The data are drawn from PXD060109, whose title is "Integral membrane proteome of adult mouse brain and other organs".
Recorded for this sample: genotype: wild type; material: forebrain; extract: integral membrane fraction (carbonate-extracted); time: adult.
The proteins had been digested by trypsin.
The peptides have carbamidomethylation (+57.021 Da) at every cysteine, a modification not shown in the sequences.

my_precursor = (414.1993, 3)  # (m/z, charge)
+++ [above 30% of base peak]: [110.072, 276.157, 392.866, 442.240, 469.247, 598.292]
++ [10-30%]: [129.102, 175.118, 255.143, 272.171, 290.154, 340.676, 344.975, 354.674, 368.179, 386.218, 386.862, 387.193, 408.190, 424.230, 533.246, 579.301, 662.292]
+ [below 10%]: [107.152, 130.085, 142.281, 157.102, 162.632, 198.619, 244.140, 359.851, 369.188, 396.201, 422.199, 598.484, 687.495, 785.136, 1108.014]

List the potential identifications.
RSPTHEM(+15.99)NPR (prob. 0.99)

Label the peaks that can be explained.
175.12 [y1 +R] | 272.17 [y2 +P] | 386.22 [y3 +N] | 533.25 [y4 +M(+15.99)] | 662.29 [y5 +E] | 244.14 [b2 +RS] | 442.24 [b4 +PT] | 579.30 [b5 +H] | 290.15 [b5^2] | 354.67 [b6^2 +E] | 255.14 [y2-NH3] | 369.19 [y3-NH3] | 469.25 [y4-CH4SO] | 598.29 [y5-CH4SO] | 424.23 [b4-H2O] | 392.87 [prec-CH4SO^3] | 110.07 [H immonium]

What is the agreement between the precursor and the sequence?
Using the theoretical m/z of 414.1999, one obtains an error of -1.4 ppm.